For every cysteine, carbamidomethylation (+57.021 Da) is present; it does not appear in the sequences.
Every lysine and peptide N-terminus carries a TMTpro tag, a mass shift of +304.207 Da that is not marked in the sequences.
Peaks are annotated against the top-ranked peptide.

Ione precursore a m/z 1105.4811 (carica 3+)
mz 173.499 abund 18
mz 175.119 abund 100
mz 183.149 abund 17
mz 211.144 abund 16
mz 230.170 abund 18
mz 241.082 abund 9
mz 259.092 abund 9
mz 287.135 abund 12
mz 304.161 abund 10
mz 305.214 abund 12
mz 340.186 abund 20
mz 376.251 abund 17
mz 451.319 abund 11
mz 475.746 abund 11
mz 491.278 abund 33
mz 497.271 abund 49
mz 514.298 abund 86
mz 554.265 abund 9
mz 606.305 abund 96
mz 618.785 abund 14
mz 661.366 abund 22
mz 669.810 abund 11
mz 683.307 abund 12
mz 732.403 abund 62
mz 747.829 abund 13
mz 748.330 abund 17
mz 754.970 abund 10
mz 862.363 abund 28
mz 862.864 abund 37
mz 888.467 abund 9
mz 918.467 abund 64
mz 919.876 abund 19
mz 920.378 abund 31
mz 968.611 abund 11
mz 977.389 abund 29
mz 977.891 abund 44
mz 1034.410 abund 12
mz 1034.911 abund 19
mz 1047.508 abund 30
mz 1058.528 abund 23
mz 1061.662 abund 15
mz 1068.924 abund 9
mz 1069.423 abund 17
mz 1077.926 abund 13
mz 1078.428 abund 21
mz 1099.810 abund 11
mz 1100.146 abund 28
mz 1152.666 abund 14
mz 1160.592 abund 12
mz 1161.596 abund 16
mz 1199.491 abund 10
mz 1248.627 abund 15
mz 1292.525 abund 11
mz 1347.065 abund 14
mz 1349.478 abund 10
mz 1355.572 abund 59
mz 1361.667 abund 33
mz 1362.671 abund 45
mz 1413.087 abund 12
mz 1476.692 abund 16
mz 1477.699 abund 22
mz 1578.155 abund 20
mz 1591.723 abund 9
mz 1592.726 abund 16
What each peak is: 175.119 is y1, 183.149 is int PL-CO, 211.144 is int PL, 241.082 is int EE-H2O, 259.092 is int EE, 287.135 is y2-NH3, 304.161 is y2, 305.214 is tag ion, 340.186 is int PLE, 376.251 is b1, 491.278 is b2, 497.271 is y4-NH3, 514.298 is y4, 554.265 is b7++, 606.305 is b3, 618.785 is b8++, 661.366 is y5, 683.307 is b9++, 732.403 is y6, 747.829 is b10++, 748.330 is b10++ 13C, 862.363 is b12++, 862.864 is b12++ 13C, 918.467 is y8, 919.876 is b13++, 920.378 is b13++ 13C, 977.389 is b14++, 977.891 is b14++ 13C, 1034.410 is b15++, 1034.911 is b15++ 13C, 1047.508 is y9, 1068.924 is b16-H2O++, 1069.423 is b16-NH3++, 1077.926 is b16++, 1078.428 is b16++ 13C, 1099.810 is prec-NH3+++, 1100.146 is prec-NH3+++ 13C, 1160.592 is y10, 1161.596 is y10 13C, 1361.667 is y12, 1362.671 is y12 13C, 1476.692 is y13, 1477.699 is y13 13C, 1591.723 is y14, 1592.726 is y14 13C
Putative peptide: ADDSREEEEENDDDNSLEGEAFPLER (very strong, 99%)
Mods: only the fixed ones
Formula: C128[13C]7H205N35[15N]2O60
Theoretical neutral mass: 3313.4303 Da
Precursor mass error: -2.7 ppm
Share of listed intensity explained: 80%
Protein: Striatin-interacting protein 1 (Strip1, G3V8E2)
Location: 430-455
Organism: Rattus norvegicus
Order not shown by the fragments: S4-E7, N11-D12, G19-E20, P23-L24

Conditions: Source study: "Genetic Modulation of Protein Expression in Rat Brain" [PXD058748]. Biological source: Rattus norvegicus. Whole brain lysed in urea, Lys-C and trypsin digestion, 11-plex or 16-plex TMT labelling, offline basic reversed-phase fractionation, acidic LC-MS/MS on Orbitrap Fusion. The sample: material: whole brain. The protease here was trypsin. Instrument: Orbitrap Fusion, HCD.